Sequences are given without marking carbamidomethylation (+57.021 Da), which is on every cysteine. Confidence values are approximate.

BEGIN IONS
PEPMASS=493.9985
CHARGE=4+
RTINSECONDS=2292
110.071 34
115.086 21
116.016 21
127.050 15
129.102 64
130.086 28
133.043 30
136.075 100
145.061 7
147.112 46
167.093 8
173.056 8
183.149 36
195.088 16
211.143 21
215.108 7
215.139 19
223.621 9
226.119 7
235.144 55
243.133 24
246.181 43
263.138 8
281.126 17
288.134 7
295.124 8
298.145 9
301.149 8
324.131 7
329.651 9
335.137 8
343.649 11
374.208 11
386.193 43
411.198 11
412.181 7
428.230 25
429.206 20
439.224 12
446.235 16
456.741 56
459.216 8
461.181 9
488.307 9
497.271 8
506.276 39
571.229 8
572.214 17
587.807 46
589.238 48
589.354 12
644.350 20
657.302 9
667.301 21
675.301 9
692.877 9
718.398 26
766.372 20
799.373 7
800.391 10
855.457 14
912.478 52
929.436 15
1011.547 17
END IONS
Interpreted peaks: 147.112 -> y1 +K; 246.181 -> y2 +V; 488.307 -> y4 +LE; 589.354 -> y5 +T; 718.398 -> y6 +E; 855.457 -> y7 +H; 428.230 -> y7++; 912.478 -> y8 +G; 456.741 -> y8++; 1011.547 -> y9 +V; 506.276 -> y9++; 587.807 -> y10++ +Y; 644.350 -> y11++ +L; 692.877 -> y12++ +P; 173.056 -> b2 +GD; 301.149 -> b3 +K; 429.206 -> b4 +Q; 215.108 -> b4++; 589.238 -> b5 +C; 295.124 -> b5++; 343.649 -> b6++ +P; 799.373 -> b7 +L; 129.102 -> y1-H2O; 130.086 -> y1-NH3; 497.271 -> y9-H2O++; 411.198 -> b4-H2O; 412.181 -> b4-NH3; 571.229 -> b5-H2O; 572.214 -> b5-NH3; 335.137 -> b6-NH3++; 145.061 -> a2; 167.093 -> int(GH-CO); 183.149 -> int(PL-CO); 195.088 -> int(GH); 211.143 -> int(PL); 215.139 -> int(TL); 235.144 -> int(YV-CO); 243.133 -> int(LE); 263.138 -> int(YV); 324.131 -> int(GHE); 374.208 -> int(PLY); 110.071 -> H immonium; 133.043 -> C(cam) immonium; 136.075 -> Y immonium
Possible sequences: {"GDKQCPLYVGHETLEVK": 0.99}
Modified residues: only the fixed ones | Precursor error: -3.8 ppm | Share of listed intensity explained: 79% | Cleavages seen: 14 of 16 | Neutral mass: 1971.965 Da

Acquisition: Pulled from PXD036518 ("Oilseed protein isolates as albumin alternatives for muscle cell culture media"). Conditions of this sample: organism: Brassica napus; material: rapeseed protein isolate; extract: alkaline extraction, acid precipitation, soluble at pH 7.2, ultrafiltration 3 kDa. The sample was digested using trypsin. Spectra were recorded on Orbitrap Exploris 480 using HCD fragmentation.